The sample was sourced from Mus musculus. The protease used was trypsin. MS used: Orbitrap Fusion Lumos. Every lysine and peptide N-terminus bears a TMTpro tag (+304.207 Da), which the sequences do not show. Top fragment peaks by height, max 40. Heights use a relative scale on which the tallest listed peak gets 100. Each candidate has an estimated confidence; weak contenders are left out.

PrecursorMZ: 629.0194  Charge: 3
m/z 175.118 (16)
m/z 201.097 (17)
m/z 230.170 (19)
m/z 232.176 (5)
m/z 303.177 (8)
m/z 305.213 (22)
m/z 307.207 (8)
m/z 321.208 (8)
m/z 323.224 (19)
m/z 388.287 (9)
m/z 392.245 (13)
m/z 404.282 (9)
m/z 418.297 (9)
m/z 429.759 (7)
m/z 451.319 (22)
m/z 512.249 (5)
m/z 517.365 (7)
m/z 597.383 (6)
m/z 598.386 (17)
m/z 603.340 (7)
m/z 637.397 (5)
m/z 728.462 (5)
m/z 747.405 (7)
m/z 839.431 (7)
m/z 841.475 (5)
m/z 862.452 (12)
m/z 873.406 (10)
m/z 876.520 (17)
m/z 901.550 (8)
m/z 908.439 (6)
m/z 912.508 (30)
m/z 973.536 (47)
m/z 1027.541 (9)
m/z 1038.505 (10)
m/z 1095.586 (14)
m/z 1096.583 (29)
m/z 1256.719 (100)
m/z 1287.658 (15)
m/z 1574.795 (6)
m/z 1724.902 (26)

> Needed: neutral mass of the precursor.
In daltons, 1884.036, from (m/z − 1.00728) × 3.

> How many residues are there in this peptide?
The peptide is 11 residues long.

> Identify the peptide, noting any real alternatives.
SPNVRN[Deamidated]AQDFK, probability 99%

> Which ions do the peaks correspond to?
305.213: intact tag | 392.245: b1 | 429.759: b5 2+ | 451.319: y1 | 598.386: y2 | 603.340: b3 | 747.405: y10 2+ | 841.475: y4 | 912.508: y5 | 973.536: b6 | 1027.541: y6 | 1287.658: b9

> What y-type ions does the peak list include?
y1, y2, y4, y5, y6 and y10.

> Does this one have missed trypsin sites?
Missed sites: 1, after R5.

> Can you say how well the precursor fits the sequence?
The calculated m/z is 629.0190, so the error is +0.7 ppm.